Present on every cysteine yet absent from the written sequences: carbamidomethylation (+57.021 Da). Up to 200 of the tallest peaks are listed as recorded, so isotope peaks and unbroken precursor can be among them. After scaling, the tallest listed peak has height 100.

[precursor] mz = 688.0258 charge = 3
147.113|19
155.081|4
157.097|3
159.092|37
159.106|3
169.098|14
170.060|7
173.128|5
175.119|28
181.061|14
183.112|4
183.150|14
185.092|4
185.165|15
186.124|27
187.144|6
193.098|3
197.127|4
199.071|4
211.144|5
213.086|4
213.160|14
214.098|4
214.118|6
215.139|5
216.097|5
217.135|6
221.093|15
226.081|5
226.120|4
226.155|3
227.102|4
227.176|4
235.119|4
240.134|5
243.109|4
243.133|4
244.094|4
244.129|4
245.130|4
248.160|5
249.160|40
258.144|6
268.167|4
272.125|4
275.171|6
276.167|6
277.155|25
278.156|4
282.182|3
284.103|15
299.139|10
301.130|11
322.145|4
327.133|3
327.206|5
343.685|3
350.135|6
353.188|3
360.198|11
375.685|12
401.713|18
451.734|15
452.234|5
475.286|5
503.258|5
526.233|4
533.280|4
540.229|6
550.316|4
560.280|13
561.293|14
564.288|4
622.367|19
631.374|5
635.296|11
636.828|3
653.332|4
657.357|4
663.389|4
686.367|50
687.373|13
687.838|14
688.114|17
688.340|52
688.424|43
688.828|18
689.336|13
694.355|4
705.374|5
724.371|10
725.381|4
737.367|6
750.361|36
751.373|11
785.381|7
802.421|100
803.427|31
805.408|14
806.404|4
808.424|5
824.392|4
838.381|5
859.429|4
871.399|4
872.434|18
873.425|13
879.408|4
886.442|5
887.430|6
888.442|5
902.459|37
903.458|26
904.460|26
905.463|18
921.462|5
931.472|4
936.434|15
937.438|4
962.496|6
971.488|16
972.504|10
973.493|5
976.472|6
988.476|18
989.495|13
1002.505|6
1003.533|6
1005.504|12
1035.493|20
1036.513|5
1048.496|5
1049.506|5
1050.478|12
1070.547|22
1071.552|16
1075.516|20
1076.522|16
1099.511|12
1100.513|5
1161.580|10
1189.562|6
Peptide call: [Carbamyl]-HQKIIEEAPAPGLTEETR, tentative, 40% or HQK[Carbamyl]IIEEAPAPGLTEETR, speculative, 35%
Too few site-determining ions to place the modification firmly.
Neutral mass: 2061.056 Da
Fragment assignments (first sequence): 175.119 is y1 | 276.167 is y2 | 451.734 is y8++ | 452.234 is y8++ iso1 | 533.280 is b4-NH3 | 550.316 is b4 | 635.296 is y5 | 663.389 is b5 | 705.374 is b13-H2O++ | 805.408 is y7 | 806.404 is y7 iso1 | 902.459 is y8 | 903.458 is y8 iso1 | 904.460 is b7-NH3 | 905.463 is b7-NH3 iso1 | 973.493 is y9 | 1070.547 is y10 | 1071.552 is y10 iso1

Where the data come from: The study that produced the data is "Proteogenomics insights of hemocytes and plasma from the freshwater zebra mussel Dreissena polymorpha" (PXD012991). Biological source: Dreissena polymorpha. The protein sample was treated with trypsin for digestion. Tandem mass spectra were obtained on Q Exactive.